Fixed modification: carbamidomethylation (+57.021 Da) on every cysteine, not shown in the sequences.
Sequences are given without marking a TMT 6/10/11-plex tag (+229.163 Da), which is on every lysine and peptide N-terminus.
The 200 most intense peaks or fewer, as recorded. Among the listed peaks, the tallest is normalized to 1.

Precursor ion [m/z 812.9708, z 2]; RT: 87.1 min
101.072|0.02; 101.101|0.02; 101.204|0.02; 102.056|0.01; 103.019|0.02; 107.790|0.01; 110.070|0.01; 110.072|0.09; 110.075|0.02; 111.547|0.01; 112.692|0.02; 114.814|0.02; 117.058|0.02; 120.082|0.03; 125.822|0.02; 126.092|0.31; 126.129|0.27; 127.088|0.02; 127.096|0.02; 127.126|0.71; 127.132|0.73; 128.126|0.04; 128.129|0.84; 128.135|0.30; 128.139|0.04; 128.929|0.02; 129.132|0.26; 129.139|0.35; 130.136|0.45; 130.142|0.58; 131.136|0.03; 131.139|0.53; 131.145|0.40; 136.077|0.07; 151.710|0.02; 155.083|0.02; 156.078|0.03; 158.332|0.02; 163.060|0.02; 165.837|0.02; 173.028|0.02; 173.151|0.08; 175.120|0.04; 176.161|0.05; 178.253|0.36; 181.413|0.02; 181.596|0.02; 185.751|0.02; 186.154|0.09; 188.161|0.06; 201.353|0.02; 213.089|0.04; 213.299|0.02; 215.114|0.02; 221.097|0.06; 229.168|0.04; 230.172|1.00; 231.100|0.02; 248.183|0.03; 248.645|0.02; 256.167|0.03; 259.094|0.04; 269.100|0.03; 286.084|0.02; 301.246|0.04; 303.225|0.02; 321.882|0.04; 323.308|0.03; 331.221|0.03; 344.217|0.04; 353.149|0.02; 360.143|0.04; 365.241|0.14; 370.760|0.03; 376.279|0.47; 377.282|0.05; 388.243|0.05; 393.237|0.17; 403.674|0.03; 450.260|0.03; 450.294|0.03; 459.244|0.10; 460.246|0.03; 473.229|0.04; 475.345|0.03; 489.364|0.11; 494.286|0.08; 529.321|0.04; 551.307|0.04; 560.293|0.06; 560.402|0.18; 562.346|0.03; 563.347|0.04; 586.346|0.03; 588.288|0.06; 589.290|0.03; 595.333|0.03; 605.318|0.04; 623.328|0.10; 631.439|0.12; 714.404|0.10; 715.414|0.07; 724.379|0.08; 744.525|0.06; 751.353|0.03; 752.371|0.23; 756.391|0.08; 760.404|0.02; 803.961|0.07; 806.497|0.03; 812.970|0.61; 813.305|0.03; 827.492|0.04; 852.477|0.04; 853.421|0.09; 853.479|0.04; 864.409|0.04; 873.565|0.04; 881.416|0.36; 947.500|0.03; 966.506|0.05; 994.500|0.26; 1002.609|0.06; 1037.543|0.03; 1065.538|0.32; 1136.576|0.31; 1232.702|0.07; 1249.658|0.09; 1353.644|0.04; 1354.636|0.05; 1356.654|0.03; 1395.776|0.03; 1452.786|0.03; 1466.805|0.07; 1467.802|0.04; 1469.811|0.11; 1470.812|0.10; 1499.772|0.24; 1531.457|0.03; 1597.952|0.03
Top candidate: YTEEELAAIK, high
Chemical formula: C68[13C]8H123N13[15N]2O23
Share of listed intensity explained: 73%
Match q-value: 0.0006
Protein match: [methyl-Co(III) glycine betaine-specific corrinoid protein]--tetrahydrofolate methyltransferase (mtgA, Q24SP6)
Organism: Desulfitobacterium hafniense
Observed mass: 1623.927 Da
Stretches of unproven order: none
Fragment annotation: cleaved tag at 230.172, tag reporter at 128.129, tag reporter at 127.132, tag reporter at 127.126, precursor++ at 812.970, tag reporter at 130.142, tag reporter at 131.139, y1 at 376.279, tag reporter at 130.136, tag reporter at 131.145, b5 at 881.416, tag reporter at 129.139, b7 at 1065.538, b8 at 1136.576, tag reporter at 128.135, tag reporter at 126.129, b6 at 994.500, tag reporter at 129.132, b4 at 752.371, y3 at 560.402, b1 at 393.237, a1 at 365.241, y4 at 631.439, y2 at 489.364, b3 at 623.328, b9 at 1249.658, a5 at 853.421, b2 at 494.286, a4 at 724.379, y9 at 1232.702, immonium Y at 136.077, precursor-H2O++ at 803.961, y7 at 1002.609, y5 at 744.525, a6 at 966.506, y1 M+1 at 377.282, y6 at 873.565, int. EE at 259.094, int. TEE at 360.143, b3-H2O at 605.318, tag reporter at 128.126, tag reporter at 128.139, int. TE-H2O at 213.089, int. LAA at 256.167, a7 at 1037.543, a3 at 595.333, tag reporter at 131.136, int. TE at 231.100, immonium E at 102.056

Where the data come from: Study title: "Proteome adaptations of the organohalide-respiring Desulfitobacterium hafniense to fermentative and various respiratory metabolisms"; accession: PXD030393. This sample is of Desulfitobacterium hafniense DCB-2 origin. Protease for the digest: trypsin. MS2 spectra: HCD, acquired on Orbitrap Fusion Lumos.